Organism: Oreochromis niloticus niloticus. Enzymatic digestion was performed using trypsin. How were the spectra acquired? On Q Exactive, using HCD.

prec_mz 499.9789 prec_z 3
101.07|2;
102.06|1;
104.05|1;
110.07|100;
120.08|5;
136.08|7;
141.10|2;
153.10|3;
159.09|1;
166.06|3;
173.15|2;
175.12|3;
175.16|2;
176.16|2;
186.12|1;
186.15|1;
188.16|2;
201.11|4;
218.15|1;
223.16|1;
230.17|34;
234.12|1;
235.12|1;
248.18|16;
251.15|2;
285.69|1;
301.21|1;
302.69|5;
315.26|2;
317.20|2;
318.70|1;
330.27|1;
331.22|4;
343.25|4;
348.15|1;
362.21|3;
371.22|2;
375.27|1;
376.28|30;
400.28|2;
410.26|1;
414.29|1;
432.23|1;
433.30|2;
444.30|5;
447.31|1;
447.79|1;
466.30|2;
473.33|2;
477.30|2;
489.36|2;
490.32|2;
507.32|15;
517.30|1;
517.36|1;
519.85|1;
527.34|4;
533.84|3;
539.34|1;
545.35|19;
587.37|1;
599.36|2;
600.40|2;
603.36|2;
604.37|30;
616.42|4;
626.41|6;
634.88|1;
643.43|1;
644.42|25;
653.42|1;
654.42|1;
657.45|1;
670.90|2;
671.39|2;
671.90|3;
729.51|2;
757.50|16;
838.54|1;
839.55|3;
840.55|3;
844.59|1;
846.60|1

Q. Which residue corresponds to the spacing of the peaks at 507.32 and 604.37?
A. Gap 97.05: proline (P), residue mass 97.05.

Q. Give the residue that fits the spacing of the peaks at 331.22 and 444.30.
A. Gap of 113.08 observed, consistent with residue mass 113.08 for leucine or isoleucine (L/I).

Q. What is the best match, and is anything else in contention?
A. [TMT6plex]-TLTVLHPMK[TMT6plex]
Confidence: high, 99%

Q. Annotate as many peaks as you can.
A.
* 104.05 = immonium M
* 110.07 = immonium H
* 223.16 = internal LH-CO
* 230.17 = intact tag
* 235.12 = internal HP
* 251.15 = internal LH
* 302.69 = y3++
* 331.22 = b1
* 371.22 = y4++
* 376.28 = y1
* 444.30 = b2
* 447.79 = b6++
* 477.30 = y6++
* 507.32 = y2
* 517.36 = a3
* 527.34 = b3-H2O
* 545.35 = b3
* 604.37 = y3
* 616.42 = a4
* 626.41 = b4-H2O
* 644.42 = b4
* 729.51 = a5
* 757.50 = b5